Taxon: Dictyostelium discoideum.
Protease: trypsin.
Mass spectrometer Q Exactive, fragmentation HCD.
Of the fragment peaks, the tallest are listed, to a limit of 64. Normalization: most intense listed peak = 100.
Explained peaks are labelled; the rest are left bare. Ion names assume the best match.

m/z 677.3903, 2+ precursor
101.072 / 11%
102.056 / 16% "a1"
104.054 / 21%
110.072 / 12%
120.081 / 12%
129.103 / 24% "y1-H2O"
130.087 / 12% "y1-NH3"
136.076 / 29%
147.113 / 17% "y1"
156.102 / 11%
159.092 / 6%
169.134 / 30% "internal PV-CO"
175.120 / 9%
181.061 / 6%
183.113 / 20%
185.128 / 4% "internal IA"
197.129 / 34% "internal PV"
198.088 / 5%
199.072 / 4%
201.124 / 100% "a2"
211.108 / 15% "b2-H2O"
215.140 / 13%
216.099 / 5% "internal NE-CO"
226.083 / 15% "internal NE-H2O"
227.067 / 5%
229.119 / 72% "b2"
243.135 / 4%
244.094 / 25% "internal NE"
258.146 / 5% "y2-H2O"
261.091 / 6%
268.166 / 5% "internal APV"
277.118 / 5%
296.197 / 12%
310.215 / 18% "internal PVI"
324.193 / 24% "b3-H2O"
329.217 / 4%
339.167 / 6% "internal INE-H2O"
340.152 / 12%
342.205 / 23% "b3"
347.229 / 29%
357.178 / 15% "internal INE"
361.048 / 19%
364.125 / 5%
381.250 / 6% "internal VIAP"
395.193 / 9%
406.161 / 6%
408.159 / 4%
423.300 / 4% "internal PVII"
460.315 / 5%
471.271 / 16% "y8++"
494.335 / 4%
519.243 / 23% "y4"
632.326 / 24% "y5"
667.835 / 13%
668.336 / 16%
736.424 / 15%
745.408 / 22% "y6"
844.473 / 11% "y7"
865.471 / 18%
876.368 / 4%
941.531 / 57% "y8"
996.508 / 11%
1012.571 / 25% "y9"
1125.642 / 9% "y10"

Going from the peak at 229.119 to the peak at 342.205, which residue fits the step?
Gap of 113.086 observed, consistent with residue mass 113.084 for leucine or isoleucine (L/I).

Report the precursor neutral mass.
First m/z − 1.00728, then × 2: 1352.766 Da.

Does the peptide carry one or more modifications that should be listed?
The answer is no.

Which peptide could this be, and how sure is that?
EVIAPVIINEEK
P(correct): 99%
Lower-ranked matches: -